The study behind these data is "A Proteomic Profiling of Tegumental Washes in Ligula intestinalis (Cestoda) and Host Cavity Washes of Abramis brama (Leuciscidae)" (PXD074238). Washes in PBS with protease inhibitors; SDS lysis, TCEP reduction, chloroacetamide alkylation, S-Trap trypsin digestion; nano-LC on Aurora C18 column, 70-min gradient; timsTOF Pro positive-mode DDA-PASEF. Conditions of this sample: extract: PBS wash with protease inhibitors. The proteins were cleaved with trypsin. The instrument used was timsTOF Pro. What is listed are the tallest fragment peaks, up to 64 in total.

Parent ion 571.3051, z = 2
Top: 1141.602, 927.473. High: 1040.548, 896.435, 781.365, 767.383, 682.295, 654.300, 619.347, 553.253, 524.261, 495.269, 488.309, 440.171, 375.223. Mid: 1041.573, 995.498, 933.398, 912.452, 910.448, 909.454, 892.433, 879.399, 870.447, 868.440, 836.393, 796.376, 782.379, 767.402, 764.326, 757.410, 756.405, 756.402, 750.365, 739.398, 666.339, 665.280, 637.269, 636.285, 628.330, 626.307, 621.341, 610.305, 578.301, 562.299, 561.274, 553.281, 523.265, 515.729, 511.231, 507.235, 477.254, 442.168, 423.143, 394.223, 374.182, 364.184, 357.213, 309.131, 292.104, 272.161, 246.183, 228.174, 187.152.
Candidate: TLGNHMIEVK - 99%
Modifications: none
Elemental formula: C49H84N14O15S
Theoretical neutral mass: 1140.5961 Da
Error: -0.4 ppm
Share of listed intensity explained: 59%
Bonds covered: 9 of 9
Neutral mass: 1140.596 Da
Order taken from the database: none
Fragment annotation: 927.473 = y8, 1141.602 = precursor, 654.300 = b6, 896.435 = b8, 619.347 = y5, 1040.548 = y9, 440.171 = internal GNHM, 495.269 = a5, 767.383 = b7, 375.223 = y3, 488.309 = y4, 309.131 = internal GNH, 246.183 = y2, 357.213 = y3-H2O, 523.265 = b5, 870.447 = y7, 910.448 = y8-NH3, 879.399 = b8-NH3, 750.365 = b7-NH3, 272.161 = b3, 511.231 = internal HMIE, 626.307 = a6, 636.285 = b6-H2O, 995.498 = b9, 868.440 = a8, 756.405 = y6, 637.269 = b6-NH3, 909.454 = y8-H2O, 562.299 = precursor-H2O^2